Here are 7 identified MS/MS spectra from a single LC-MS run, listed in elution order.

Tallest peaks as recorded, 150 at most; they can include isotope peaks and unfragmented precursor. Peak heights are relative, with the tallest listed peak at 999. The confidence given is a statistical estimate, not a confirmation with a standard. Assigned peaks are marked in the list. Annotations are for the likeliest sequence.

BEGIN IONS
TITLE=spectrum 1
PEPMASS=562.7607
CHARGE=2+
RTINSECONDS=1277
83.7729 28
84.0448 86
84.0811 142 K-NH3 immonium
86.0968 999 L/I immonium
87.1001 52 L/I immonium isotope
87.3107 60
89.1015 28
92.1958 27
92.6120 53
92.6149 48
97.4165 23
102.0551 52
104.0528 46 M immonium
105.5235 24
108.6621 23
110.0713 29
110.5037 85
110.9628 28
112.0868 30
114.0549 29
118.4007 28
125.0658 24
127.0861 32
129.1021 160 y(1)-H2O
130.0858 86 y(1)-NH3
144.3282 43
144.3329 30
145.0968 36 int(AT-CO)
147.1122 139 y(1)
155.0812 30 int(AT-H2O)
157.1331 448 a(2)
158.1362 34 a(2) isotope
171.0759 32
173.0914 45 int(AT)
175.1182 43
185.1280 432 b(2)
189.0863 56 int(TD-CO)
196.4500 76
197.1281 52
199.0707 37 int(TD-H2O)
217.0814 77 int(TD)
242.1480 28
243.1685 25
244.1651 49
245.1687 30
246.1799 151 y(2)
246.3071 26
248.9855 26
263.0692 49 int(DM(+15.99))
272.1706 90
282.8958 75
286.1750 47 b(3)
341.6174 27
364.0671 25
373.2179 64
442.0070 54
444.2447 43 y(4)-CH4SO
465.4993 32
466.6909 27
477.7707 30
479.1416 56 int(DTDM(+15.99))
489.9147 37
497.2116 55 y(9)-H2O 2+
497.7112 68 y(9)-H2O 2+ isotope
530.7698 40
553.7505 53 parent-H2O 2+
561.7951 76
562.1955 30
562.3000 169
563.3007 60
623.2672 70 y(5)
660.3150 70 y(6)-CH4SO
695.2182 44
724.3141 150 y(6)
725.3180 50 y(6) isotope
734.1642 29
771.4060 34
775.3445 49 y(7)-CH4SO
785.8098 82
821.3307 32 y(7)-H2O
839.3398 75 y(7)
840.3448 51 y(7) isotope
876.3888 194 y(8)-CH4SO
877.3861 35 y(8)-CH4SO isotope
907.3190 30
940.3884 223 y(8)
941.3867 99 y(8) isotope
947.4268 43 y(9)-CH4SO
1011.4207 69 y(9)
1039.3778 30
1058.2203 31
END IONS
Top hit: LATDTDM(+15.99)DVK
Match confidence: 99%
Theoretical neutral mass: 1123.5067 Da | Share of listed intensity explained: 66% | Protein: Protein phosphatase 2, regulatory subunit A, beta b (PPP2R1B, A0A671WF64)

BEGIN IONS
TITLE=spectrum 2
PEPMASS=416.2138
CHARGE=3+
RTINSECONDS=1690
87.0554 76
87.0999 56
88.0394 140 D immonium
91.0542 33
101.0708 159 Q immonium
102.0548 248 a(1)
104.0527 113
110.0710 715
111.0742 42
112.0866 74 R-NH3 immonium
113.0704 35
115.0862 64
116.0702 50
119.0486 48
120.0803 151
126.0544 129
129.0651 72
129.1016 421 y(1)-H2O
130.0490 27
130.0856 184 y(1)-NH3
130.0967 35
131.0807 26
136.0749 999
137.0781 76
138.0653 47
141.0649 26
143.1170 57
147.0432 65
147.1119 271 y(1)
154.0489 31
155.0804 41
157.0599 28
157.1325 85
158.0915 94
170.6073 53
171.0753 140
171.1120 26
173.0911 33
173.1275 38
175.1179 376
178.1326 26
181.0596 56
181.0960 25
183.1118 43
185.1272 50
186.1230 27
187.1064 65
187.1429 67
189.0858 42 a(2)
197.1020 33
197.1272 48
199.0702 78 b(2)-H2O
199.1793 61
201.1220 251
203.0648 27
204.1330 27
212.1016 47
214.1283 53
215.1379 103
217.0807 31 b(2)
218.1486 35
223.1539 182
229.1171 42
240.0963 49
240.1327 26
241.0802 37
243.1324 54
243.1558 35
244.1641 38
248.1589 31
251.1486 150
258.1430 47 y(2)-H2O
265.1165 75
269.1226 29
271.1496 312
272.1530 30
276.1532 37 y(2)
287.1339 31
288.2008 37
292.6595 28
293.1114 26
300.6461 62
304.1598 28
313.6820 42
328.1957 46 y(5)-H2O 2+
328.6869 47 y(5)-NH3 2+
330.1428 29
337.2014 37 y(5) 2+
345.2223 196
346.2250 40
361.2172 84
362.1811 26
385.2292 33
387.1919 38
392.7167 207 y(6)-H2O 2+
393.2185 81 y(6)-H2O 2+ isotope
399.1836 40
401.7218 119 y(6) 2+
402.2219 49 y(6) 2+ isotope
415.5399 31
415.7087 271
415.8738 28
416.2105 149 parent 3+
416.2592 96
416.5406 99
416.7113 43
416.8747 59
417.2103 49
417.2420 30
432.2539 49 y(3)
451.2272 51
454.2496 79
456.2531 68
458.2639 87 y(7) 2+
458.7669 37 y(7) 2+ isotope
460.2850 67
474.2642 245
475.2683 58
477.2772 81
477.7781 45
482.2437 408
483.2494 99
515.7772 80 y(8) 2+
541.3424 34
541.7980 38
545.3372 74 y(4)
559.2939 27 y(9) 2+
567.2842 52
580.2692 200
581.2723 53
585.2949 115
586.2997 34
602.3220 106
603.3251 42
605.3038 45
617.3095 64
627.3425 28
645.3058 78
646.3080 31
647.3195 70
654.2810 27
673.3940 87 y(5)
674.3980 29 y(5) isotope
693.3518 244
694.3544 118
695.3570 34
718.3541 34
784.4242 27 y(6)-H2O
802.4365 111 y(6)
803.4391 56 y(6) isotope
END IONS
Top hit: ESDIEQLREK
Match confidence: 99%
Theoretical neutral mass: 1245.6201 Da | Share of listed intensity explained: 24% | Protein: Rho-associated protein kinase (ROCK1, A0A671XTD3)

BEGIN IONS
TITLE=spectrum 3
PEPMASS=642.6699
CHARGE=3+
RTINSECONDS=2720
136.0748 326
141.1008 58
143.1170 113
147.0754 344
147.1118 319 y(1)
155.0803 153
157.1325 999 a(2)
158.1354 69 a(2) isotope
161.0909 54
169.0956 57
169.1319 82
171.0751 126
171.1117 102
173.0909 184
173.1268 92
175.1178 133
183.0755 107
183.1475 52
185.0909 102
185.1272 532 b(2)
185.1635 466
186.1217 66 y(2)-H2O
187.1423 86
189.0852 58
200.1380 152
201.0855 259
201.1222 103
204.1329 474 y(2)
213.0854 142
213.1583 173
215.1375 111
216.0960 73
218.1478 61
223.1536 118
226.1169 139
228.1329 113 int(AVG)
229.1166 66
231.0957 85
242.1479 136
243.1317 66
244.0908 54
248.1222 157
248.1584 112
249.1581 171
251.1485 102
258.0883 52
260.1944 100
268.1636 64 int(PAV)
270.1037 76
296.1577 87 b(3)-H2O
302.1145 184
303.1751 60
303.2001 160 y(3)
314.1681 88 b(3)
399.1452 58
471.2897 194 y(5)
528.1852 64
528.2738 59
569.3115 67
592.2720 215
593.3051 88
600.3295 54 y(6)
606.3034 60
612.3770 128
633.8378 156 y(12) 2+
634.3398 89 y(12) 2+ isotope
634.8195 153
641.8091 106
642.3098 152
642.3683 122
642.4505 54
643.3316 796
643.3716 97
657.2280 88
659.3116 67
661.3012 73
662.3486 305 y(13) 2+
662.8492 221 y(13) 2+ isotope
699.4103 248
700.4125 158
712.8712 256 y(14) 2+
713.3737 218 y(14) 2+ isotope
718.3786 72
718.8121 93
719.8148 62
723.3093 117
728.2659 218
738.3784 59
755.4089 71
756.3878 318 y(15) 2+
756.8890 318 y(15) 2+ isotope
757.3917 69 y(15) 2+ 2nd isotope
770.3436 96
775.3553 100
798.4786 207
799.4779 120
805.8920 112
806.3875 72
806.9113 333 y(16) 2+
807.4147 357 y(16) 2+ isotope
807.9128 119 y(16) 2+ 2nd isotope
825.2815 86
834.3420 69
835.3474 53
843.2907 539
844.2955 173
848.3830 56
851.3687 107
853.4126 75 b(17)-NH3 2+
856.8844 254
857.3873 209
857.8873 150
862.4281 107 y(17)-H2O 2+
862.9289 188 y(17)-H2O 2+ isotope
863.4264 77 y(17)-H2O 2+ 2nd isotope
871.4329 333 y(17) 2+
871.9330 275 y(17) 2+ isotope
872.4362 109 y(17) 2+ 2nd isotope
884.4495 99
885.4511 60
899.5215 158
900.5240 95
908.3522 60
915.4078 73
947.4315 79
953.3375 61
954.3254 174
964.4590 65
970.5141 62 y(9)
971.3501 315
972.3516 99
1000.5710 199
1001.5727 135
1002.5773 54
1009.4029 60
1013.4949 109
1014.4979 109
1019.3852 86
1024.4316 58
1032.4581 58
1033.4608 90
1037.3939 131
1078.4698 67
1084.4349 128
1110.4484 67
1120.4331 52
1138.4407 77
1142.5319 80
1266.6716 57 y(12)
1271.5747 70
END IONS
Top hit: ALETSTGPQAVRDEPAVGK
Match confidence: 99%
Theoretical neutral mass: 1924.9854 Da | Share of listed intensity explained: 34% | Protein: Mucin-5AC-like (LOC115574765, A0A671YMJ9)

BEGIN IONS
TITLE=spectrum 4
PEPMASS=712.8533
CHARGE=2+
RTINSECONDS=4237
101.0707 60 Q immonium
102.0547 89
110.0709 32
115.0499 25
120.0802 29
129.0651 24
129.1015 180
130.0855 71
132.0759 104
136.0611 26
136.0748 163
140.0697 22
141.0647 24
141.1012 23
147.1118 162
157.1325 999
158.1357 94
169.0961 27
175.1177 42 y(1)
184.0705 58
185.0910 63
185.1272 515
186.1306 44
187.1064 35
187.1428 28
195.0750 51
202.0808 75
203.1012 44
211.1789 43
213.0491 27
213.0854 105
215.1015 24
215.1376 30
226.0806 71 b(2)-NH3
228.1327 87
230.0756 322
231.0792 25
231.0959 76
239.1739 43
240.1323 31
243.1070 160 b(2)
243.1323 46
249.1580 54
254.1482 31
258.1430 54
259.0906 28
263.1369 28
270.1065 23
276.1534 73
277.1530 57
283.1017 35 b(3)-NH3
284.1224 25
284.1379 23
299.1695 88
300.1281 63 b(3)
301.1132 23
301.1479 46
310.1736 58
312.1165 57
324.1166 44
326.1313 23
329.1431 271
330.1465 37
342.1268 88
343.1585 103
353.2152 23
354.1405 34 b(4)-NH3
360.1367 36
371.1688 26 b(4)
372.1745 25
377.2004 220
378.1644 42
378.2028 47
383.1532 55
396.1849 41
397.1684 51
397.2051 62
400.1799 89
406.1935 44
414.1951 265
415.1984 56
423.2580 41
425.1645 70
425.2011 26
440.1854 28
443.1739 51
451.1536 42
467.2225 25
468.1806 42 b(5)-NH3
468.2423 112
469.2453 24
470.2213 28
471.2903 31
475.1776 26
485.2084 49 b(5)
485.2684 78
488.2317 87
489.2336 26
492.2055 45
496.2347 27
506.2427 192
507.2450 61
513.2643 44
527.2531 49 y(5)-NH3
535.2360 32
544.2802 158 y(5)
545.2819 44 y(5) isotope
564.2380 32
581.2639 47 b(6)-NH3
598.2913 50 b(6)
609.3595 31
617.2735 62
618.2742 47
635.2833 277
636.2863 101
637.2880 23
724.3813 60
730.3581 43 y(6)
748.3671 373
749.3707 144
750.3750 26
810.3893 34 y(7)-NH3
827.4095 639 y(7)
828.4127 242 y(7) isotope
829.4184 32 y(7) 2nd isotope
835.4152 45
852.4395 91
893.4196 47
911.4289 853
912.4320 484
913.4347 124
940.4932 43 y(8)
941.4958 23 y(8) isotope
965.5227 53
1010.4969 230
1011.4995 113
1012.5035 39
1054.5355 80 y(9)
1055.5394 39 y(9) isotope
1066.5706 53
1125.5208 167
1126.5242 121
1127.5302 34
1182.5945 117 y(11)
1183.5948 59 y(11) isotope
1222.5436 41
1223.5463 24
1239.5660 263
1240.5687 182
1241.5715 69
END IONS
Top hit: NQGANIPWPASNR
Match confidence: 99%
Theoretical neutral mass: 1423.6957 Da | Share of listed intensity explained: 17% | Protein: Cytoplasmic FMR1-interacting protein (CYFIP1, A0A671VRQ2)
Likely interfering peptide: ALNDVYLEETEK [z=2] - y(1) 147.1118, b(2) 185.1272, y(2) 276.1534, b(3) 299.1695, y(3) 377.2004, b(4) 414.1951, y(4) 506.2427, b(5) 513.2643, y(5) 635.2833, y(6) 748.3671, y(7) 911.4289, y(8) 1010.4969, y(9) 1125.5208, y(10) 1239.5660

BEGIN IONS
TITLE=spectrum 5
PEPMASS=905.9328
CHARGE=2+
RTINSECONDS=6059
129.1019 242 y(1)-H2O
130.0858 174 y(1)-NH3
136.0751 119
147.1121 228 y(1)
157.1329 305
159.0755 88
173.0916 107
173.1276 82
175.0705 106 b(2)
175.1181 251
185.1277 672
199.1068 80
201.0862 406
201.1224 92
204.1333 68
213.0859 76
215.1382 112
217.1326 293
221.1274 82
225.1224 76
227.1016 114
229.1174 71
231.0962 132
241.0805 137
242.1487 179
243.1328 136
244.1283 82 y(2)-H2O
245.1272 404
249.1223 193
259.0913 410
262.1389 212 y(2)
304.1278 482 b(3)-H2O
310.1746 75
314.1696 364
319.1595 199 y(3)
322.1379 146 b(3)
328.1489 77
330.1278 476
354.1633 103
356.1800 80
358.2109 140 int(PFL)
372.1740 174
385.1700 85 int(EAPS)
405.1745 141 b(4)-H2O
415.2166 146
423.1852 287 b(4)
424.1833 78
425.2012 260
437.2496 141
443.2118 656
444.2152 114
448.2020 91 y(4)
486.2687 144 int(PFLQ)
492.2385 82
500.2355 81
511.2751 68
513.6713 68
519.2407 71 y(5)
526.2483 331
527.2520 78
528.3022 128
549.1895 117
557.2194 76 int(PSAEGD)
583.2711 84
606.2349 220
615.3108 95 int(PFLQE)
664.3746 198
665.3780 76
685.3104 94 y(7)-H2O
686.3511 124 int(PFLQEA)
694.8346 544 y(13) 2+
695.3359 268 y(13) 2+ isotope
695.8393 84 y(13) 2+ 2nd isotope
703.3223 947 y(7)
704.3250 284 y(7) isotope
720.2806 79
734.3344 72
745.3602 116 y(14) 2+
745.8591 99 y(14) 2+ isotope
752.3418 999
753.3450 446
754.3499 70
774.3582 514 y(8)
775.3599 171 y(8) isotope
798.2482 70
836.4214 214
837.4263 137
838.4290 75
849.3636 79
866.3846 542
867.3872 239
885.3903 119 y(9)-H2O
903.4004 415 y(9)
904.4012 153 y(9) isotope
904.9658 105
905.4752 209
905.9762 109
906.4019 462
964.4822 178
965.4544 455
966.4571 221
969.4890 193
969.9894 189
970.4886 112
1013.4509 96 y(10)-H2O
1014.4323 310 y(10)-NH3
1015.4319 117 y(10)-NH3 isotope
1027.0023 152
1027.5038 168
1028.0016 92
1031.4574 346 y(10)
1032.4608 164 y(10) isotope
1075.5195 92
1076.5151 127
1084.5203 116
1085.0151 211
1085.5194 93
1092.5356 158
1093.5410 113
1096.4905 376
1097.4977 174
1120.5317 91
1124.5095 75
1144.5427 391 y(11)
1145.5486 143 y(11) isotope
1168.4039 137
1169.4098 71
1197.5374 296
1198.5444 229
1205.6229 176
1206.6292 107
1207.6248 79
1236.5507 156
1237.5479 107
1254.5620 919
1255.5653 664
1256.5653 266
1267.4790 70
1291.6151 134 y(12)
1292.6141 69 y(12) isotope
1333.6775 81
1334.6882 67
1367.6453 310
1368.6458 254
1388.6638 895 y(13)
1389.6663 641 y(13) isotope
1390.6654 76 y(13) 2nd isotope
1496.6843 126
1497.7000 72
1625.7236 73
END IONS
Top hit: SSFTPFLQEAPSAEGDK
Match confidence: 99%
Theoretical neutral mass: 1809.8421 Da | Share of listed intensity explained: 33% | Protein: Carbonic anhydrase (CA5B, A0A671UV44)

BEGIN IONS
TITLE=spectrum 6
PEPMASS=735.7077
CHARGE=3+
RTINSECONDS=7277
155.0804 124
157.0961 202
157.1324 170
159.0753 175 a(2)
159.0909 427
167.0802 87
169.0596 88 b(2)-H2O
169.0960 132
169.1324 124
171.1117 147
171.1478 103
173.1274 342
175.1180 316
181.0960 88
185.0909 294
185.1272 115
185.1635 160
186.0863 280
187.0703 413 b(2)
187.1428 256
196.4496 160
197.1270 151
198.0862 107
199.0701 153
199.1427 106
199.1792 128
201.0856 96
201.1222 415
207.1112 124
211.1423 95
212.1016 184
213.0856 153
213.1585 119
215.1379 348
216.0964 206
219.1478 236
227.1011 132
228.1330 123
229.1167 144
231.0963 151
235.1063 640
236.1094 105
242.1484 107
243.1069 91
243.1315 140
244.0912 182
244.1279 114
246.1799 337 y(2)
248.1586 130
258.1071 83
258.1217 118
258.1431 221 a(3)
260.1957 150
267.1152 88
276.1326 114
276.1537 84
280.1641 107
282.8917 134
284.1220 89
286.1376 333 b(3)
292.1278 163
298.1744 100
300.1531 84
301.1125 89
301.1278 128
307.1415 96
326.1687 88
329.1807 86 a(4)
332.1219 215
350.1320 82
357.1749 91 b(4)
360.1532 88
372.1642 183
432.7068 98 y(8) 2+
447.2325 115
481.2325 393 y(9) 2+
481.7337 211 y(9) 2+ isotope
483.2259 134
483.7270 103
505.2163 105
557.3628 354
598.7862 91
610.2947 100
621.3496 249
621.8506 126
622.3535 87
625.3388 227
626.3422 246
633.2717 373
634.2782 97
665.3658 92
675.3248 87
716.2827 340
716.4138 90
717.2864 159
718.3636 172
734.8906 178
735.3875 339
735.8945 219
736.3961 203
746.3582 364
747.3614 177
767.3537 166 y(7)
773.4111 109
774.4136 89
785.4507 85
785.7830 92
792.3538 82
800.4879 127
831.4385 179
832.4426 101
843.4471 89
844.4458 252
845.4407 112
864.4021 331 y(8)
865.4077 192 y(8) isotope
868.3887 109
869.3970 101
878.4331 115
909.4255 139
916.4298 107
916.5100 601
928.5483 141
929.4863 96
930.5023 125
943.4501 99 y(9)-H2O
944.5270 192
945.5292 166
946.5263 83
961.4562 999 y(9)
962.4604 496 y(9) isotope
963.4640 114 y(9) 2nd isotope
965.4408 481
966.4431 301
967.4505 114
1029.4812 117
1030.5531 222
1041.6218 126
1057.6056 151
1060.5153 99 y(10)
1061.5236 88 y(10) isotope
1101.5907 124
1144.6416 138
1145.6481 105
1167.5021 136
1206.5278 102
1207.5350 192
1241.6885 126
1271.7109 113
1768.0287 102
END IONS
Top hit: GEVAYIDGQVLVPPGYGEDVK
Match confidence: 90%
Theoretical neutral mass: 2204.1001 Da | Share of listed intensity explained: 19% | Protein: Multifunctional protein CAD (CAD, A0A671UBA5)
Likely interfering peptide: HYGFQLYQSDPSGNYGGWK [z=3] - b(2) 301.1278, y(4) 447.2325, b(4) 505.2163, y(5) 610.2947, b(5) 633.2717, b(6) 746.3582, y(8) 868.3887, b(7) 909.4255, y(9) 965.4408, y(11) 1167.5021

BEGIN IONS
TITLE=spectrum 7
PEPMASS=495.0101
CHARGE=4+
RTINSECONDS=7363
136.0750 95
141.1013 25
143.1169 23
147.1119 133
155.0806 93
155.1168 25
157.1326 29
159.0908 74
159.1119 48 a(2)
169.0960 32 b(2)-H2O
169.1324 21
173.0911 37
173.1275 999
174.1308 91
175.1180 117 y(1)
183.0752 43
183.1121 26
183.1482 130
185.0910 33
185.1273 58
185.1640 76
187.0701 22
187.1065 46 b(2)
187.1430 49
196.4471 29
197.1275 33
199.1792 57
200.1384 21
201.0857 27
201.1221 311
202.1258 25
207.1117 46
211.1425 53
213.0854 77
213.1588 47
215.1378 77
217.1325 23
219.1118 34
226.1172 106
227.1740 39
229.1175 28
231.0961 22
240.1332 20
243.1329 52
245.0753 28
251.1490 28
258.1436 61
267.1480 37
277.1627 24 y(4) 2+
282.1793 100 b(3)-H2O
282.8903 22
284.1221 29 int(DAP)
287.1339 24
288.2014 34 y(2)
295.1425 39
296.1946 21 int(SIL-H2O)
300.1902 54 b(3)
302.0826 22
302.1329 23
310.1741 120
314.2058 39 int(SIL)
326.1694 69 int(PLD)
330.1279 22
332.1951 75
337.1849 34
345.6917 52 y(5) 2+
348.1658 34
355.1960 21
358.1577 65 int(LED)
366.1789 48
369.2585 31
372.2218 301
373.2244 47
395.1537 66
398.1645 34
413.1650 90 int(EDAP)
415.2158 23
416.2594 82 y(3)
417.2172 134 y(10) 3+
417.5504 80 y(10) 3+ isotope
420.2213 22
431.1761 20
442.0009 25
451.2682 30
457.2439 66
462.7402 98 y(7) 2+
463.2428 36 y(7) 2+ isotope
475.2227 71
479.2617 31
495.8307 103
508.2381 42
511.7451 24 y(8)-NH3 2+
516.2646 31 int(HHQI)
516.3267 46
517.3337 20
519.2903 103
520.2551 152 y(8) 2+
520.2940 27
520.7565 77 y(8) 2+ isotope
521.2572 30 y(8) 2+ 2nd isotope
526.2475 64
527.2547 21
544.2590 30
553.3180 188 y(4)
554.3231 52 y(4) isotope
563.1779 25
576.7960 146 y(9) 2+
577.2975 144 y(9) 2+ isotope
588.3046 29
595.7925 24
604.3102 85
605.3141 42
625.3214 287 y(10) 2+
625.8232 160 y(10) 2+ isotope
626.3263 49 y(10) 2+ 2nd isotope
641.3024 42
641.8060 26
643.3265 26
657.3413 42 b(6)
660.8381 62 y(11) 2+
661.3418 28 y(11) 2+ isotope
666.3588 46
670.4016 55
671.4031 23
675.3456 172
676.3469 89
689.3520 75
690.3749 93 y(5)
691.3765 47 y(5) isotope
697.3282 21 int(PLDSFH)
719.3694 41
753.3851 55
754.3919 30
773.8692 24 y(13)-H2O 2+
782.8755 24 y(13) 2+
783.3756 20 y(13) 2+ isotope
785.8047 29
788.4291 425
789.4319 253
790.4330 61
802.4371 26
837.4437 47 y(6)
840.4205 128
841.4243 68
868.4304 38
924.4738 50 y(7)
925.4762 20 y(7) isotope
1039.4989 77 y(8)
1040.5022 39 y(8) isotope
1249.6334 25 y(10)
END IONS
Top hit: VSILEDAPLDSFHHQIR
Match confidence: 99%
Theoretical neutral mass: 1976.0116 Da | Share of listed intensity explained: 31% | Protein: Fatty acid synthase (FASN, A0A671VFH0)
Likely interfering peptide: EAETLVSSFFPQK [z=3] - y(1) 147.1119, b(2) 201.0857, b(3) 330.1279, y(3) 372.2218, b(4) 431.1761, y(4) 519.2903, b(5) 544.2590, b(6) 643.3265, y(5) 666.3588, y(6) 753.3851, y(7) 840.4205

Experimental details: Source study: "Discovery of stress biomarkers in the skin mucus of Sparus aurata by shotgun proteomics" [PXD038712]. The sample is from Sparus aurata. The sample: material: skin mucus; treatment: hypoxia. The enzyme used for digestion was trypsin. What were the spectra measured on? Q Exactive.